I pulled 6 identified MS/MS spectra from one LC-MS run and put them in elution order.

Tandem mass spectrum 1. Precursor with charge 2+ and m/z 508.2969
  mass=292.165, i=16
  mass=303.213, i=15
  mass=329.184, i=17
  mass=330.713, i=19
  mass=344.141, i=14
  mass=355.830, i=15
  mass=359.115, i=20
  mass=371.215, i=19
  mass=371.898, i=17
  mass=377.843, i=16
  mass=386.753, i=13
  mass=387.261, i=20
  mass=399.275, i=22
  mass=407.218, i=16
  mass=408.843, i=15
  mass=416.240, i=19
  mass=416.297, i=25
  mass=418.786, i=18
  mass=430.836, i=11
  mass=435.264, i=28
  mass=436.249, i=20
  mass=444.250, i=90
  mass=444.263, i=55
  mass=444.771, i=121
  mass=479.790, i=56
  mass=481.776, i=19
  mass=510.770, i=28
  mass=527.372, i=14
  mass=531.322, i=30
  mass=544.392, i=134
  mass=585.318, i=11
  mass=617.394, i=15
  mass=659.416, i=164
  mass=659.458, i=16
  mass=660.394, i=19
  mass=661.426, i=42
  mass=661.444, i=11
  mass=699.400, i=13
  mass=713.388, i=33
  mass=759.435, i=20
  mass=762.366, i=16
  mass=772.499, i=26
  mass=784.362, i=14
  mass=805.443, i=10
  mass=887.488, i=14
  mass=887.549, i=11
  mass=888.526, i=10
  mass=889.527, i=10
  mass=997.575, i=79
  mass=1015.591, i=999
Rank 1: GADIDKLRK
Certainty: secure
PTMs: none; Molecular formula: C43H78N14O14; From protein: Small ribosomal subunit protein uS3 (rpsC, B8H4E0)
Explained peaks:
  mass=292.165, i=16, annotation=unassigned
  mass=303.213, i=15, annotation=y2
  mass=329.184, i=17, annotation=unassigned
  mass=330.713, i=19, annotation=unassigned
  mass=344.141, i=14, annotation=internal-DID
  mass=355.830, i=15, annotation=unassigned
  mass=359.115, i=20, annotation=unassigned
  mass=371.215, i=19, annotation=unassigned
  mass=371.898, i=17, annotation=unassigned
  mass=377.843, i=16, annotation=unassigned
  mass=386.753, i=13, annotation=y6^2+
  mass=387.261, i=20, annotation=unassigned
  mass=399.275, i=22, annotation=y3-NH3
  mass=407.218, i=16, annotation=unassigned
  mass=408.843, i=15, annotation=unassigned
  mass=416.240, i=19, annotation=unassigned
  mass=416.297, i=25, annotation=y3
  mass=418.786, i=18, annotation=unassigned
  mass=430.836, i=11, annotation=unassigned
  mass=435.264, i=28, annotation=y7-H2O^2+
  mass=436.249, i=20, annotation=unassigned
  mass=444.250, i=90, annotation=unassigned
  mass=444.263, i=55, annotation=y7^2+
  mass=444.771, i=121, annotation=unassigned
  mass=479.790, i=56, annotation=y8^2+
  mass=481.776, i=19, annotation=unassigned
  mass=510.770, i=28, annotation=unassigned
  mass=527.372, i=14, annotation=y4-NH3
  mass=531.322, i=30, annotation=unassigned
  mass=544.392, i=134, annotation=y4
  mass=585.318, i=11, annotation=unassigned
  mass=617.394, i=15, annotation=unassigned
  mass=659.416, i=164, annotation=y5
  mass=659.458, i=16, annotation=unassigned
  mass=660.394, i=19, annotation=unassigned
  mass=661.426, i=42, annotation=unassigned
  mass=661.444, i=11, annotation=unassigned
  mass=699.400, i=13, annotation=unassigned
  mass=713.388, i=33, annotation=b7
  mass=759.435, i=20, annotation=unassigned
  mass=762.366, i=16, annotation=unassigned
  mass=772.499, i=26, annotation=y6
  mass=784.362, i=14, annotation=unassigned
  mass=805.443, i=10, annotation=unassigned
  mass=887.488, i=14, annotation=unassigned
  mass=887.549, i=11, annotation=unassigned
  mass=888.526, i=10, annotation=unassigned
  mass=889.527, i=10, annotation=unassigned
  mass=997.575, i=79, annotation=unassigned
  mass=1015.591, i=999, annotation=prec

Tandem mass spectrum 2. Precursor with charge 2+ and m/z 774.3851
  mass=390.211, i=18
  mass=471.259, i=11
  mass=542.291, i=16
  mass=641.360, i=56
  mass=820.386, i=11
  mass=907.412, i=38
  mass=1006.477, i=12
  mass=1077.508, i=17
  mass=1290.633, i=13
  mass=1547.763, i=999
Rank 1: KEAAAAVSSEVDSQR
Certainty: probable
PTMs: none; Molecular formula: C62H106N20O26; From protein: Flagellar hook-associated protein 1 (flaN, A0A0H3C503)
Explained peaks:
  mass=390.211, i=18, annotation=y3
  mass=471.259, i=11, annotation=b5
  mass=542.291, i=16, annotation=b6
  mass=641.360, i=56, annotation=b7
  mass=820.386, i=11, annotation=y7
  mass=907.412, i=38, annotation=y8
  mass=1006.477, i=12, annotation=y9
  mass=1077.508, i=17, annotation=y10
  mass=1290.633, i=13, annotation=y13
  mass=1547.763, i=999, annotation=prec

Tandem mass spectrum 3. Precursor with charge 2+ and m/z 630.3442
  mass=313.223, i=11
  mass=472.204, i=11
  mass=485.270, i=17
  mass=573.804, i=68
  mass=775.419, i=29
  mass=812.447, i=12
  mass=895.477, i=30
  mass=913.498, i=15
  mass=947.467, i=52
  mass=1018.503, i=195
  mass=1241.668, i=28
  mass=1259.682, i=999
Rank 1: LKAGDEVVTAEK
Certainty: secure
PTMs: none; Molecular formula: C54H94N14O20; From protein: Large ribosomal subunit protein uL2 (rplB, B8H4D7)
Explained peaks:
  mass=313.223, i=11, annotation=b3
  mass=472.204, i=11, annotation=unassigned
  mass=485.270, i=17, annotation=b5
  mass=573.804, i=68, annotation=y11^2+
  mass=775.419, i=29, annotation=y7
  mass=812.447, i=12, annotation=b8
  mass=895.477, i=30, annotation=unassigned
  mass=913.498, i=15, annotation=b9
  mass=947.467, i=52, annotation=y9
  mass=1018.503, i=195, annotation=y10
  mass=1241.668, i=28, annotation=unassigned
  mass=1259.682, i=999, annotation=prec

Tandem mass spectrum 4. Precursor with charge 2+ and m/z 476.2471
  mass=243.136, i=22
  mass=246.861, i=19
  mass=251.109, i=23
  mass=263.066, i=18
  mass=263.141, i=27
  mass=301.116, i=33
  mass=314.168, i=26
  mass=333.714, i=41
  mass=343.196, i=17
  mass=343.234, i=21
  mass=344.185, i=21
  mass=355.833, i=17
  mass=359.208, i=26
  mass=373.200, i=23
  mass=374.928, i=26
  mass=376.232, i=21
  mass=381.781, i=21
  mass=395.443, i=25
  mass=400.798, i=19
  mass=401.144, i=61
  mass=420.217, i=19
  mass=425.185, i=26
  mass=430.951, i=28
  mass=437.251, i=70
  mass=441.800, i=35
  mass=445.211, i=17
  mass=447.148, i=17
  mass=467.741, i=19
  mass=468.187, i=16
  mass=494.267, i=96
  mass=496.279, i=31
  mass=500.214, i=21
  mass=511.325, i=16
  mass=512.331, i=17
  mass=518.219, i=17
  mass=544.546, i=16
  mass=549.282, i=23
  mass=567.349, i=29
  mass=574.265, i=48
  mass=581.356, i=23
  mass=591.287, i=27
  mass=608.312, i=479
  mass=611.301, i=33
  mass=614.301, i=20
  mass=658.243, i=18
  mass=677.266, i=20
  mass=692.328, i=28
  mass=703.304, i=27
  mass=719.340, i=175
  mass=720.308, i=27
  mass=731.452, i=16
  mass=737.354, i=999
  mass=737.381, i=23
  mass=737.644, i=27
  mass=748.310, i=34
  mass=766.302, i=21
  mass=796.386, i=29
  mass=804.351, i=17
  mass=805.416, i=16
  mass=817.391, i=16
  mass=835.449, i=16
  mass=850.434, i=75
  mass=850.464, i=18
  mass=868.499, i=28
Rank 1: TLENGYVR
Certainty: secure
PTMs: none; Molecular formula: C41H66N12O14; From protein: TonB-dependent receptor (CCNA_03248, A0A0H3CB68)
Explained peaks:
  mass=243.136, i=22, annotation=unassigned
  mass=246.861, i=19, annotation=unassigned
  mass=251.109, i=23, annotation=unassigned
  mass=263.066, i=18, annotation=unassigned
  mass=263.141, i=27, annotation=unassigned
  mass=301.116, i=33, annotation=internal-ENG
  mass=314.168, i=26, annotation=unassigned
  mass=333.714, i=41, annotation=unassigned
  mass=343.196, i=17, annotation=unassigned
  mass=343.234, i=21, annotation=unassigned
  mass=344.185, i=21, annotation=b3
  mass=355.833, i=17, annotation=unassigned
  mass=359.208, i=26, annotation=unassigned
  mass=373.200, i=23, annotation=unassigned
  mass=374.928, i=26, annotation=unassigned
  mass=376.232, i=21, annotation=unassigned
  mass=381.781, i=21, annotation=unassigned
  mass=395.443, i=25, annotation=unassigned
  mass=400.798, i=19, annotation=unassigned
  mass=401.144, i=61, annotation=unassigned
  mass=420.217, i=19, annotation=y3-NH3
  mass=425.185, i=26, annotation=unassigned
  mass=430.951, i=28, annotation=unassigned
  mass=437.251, i=70, annotation=y3
  mass=441.800, i=35, annotation=unassigned
  mass=445.211, i=17, annotation=unassigned
  mass=447.148, i=17, annotation=unassigned
  mass=467.741, i=19, annotation=prec-NH3^2+
  mass=468.187, i=16, annotation=unassigned
  mass=494.267, i=96, annotation=y4
  mass=496.279, i=31, annotation=unassigned
  mass=500.214, i=21, annotation=unassigned
  mass=511.325, i=16, annotation=unassigned
  mass=512.331, i=17, annotation=unassigned
  mass=518.219, i=17, annotation=unassigned
  mass=544.546, i=16, annotation=unassigned
  mass=549.282, i=23, annotation=unassigned
  mass=567.349, i=29, annotation=unassigned
  mass=574.265, i=48, annotation=unassigned
  mass=581.356, i=23, annotation=unassigned
  mass=591.287, i=27, annotation=y5-NH3
  mass=608.312, i=479, annotation=y5
  mass=611.301, i=33, annotation=unassigned
  mass=614.301, i=20, annotation=unassigned
  mass=658.243, i=18, annotation=unassigned
  mass=677.266, i=20, annotation=unassigned
  mass=692.328, i=28, annotation=unassigned
  mass=703.304, i=27, annotation=unassigned
  mass=719.340, i=175, annotation=y6-H2O
  mass=720.308, i=27, annotation=unassigned
  mass=731.452, i=16, annotation=unassigned
  mass=737.354, i=999, annotation=y6
  mass=737.381, i=23, annotation=unassigned
  mass=737.644, i=27, annotation=unassigned
  mass=748.310, i=34, annotation=unassigned
  mass=766.302, i=21, annotation=unassigned
  mass=796.386, i=29, annotation=unassigned
  mass=804.351, i=17, annotation=unassigned
  mass=805.416, i=16, annotation=unassigned
  mass=817.391, i=16, annotation=unassigned
  mass=835.449, i=16, annotation=unassigned
  mass=850.434, i=75, annotation=y7
  mass=850.464, i=18, annotation=unassigned
  mass=868.499, i=28, annotation=unassigned

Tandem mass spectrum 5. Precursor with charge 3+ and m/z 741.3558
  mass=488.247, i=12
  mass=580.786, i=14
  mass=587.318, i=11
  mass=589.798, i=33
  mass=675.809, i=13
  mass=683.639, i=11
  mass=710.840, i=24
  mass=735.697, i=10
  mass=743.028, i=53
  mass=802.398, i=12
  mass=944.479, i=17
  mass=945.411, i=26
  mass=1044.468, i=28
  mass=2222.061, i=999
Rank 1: AVC[Carbamidomethyl]LDDRDVPHAASQVTPDR
Certainty: probable
PTMs: carbamidomethylation on C3; Molecular formula: C91H148N30O33S; From protein: Holdfast attachment protein (hfaE, A0A0H3C9U6)
Explained peaks:
  mass=488.247, i=12, annotation=y4
  mass=580.786, i=14, annotation=y11-H2O^2+
  mass=587.318, i=11, annotation=y5
  mass=589.798, i=33, annotation=y11^2+
  mass=675.809, i=13, annotation=unassigned
  mass=683.639, i=11, annotation=unassigned
  mass=710.840, i=24, annotation=b13^2+
  mass=735.697, i=10, annotation=prec-NH3^3+
  mass=743.028, i=53, annotation=unassigned
  mass=802.398, i=12, annotation=y7
  mass=944.479, i=17, annotation=y9
  mass=945.411, i=26, annotation=b8
  mass=1044.468, i=28, annotation=b9
  mass=2222.061, i=999, annotation=prec

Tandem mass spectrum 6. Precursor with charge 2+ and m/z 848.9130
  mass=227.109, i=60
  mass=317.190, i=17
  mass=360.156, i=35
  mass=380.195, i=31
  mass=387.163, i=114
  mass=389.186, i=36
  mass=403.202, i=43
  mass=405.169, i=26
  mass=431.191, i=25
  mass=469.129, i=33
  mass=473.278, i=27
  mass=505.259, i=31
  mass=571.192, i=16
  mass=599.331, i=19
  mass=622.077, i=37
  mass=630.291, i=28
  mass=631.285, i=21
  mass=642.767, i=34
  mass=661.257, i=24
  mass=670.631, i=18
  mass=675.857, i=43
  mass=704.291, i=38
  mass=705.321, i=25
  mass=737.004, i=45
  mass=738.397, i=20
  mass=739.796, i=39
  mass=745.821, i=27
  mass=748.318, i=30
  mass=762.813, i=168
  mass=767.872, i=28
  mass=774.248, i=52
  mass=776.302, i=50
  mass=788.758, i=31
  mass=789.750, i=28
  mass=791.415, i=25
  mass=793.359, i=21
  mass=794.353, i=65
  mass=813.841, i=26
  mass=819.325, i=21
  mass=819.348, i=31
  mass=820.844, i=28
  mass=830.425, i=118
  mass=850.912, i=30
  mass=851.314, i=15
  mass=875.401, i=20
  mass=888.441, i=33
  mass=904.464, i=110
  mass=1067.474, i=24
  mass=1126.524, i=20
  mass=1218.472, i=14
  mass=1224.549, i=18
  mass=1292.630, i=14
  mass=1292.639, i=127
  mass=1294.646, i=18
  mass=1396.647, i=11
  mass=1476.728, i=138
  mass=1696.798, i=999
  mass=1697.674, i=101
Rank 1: YGPSPGAYGPNYVAAGR
Certainty: probable
PTMs: none; Molecular formula: C77H109N21O23; From protein: Uncharacterized protein (CCNA_00243, A0A0H3C442)
Explained peaks:
  mass=227.109, i=60, annotation=unassigned
  mass=317.190, i=17, annotation=unassigned
  mass=360.156, i=35, annotation=unassigned
  mass=380.195, i=31, annotation=unassigned
  mass=387.163, i=114, annotation=b4-H2O
  mass=389.186, i=36, annotation=internal-PGAY
  mass=403.202, i=43, annotation=unassigned
  mass=405.169, i=26, annotation=b4
  mass=431.191, i=25, annotation=unassigned
  mass=469.129, i=33, annotation=unassigned
  mass=473.278, i=27, annotation=y5
  mass=505.259, i=31, annotation=unassigned
  mass=571.192, i=16, annotation=unassigned
  mass=599.331, i=19, annotation=unassigned
  mass=622.077, i=37, annotation=unassigned
  mass=630.291, i=28, annotation=b7
  mass=631.285, i=21, annotation=unassigned
  mass=642.767, i=34, annotation=unassigned
  mass=661.257, i=24, annotation=unassigned
  mass=670.631, i=18, annotation=unassigned
  mass=675.857, i=43, annotation=unassigned
  mass=704.291, i=38, annotation=unassigned
  mass=705.321, i=25, annotation=unassigned
  mass=737.004, i=45, annotation=unassigned
  mass=738.397, i=20, annotation=unassigned
  mass=739.796, i=39, annotation=unassigned
  mass=745.821, i=27, annotation=unassigned
  mass=748.318, i=30, annotation=unassigned
  mass=762.813, i=168, annotation=unassigned
  mass=767.872, i=28, annotation=unassigned
  mass=774.248, i=52, annotation=unassigned
  mass=776.302, i=50, annotation=unassigned
  mass=788.758, i=31, annotation=unassigned
  mass=789.750, i=28, annotation=unassigned
  mass=791.415, i=25, annotation=unassigned
  mass=793.359, i=21, annotation=b8
  mass=794.353, i=65, annotation=unassigned
  mass=813.841, i=26, annotation=unassigned
  mass=819.325, i=21, annotation=unassigned
  mass=819.348, i=31, annotation=unassigned
  mass=820.844, i=28, annotation=unassigned
  mass=830.425, i=118, annotation=y8-NH3
  mass=850.912, i=30, annotation=unassigned
  mass=851.314, i=15, annotation=unassigned
  mass=875.401, i=20, annotation=unassigned
  mass=888.441, i=33, annotation=unassigned
  mass=904.464, i=110, annotation=y9
  mass=1067.474, i=24, annotation=unassigned
  mass=1126.524, i=20, annotation=unassigned
  mass=1218.472, i=14, annotation=unassigned
  mass=1224.549, i=18, annotation=b12
  mass=1292.630, i=14, annotation=unassigned
  mass=1292.639, i=127, annotation=y13
  mass=1294.646, i=18, annotation=unassigned
  mass=1396.647, i=11, annotation=unassigned
  mass=1476.728, i=138, annotation=y15
  mass=1696.798, i=999, annotation=unassigned
  mass=1697.674, i=101, annotation=unassigned

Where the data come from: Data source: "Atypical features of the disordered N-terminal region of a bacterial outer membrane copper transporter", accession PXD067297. Sample organism: Caulobacter vibrioides NA1000. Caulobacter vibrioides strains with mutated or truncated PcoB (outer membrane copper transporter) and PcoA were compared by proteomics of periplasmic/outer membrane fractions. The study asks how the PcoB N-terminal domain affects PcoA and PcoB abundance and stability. Sample conditions: strain: NA1000; medium: PYE. Enzyme: trypsin. Instrument = timsTOF Pro.